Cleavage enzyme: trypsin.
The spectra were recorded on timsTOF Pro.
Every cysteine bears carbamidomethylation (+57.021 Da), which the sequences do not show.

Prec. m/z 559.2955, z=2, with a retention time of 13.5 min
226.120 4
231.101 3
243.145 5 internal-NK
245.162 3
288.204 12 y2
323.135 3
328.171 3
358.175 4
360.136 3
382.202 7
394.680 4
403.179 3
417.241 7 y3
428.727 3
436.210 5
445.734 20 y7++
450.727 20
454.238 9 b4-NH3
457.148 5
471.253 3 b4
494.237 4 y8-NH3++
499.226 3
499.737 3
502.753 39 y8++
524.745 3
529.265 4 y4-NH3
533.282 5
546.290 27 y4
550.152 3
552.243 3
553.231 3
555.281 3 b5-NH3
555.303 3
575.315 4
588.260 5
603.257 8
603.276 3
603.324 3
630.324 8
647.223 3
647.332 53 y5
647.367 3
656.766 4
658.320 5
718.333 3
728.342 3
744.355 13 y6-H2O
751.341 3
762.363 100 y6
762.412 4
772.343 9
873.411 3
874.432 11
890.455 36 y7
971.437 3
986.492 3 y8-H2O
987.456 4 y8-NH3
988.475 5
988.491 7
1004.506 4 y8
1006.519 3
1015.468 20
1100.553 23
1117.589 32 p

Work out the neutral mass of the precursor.
The m/z less the proton mass (1.00728), all multiplied by 2, is 1116.576 Da.

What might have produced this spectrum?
{"LNKDTEEIR": 0.99}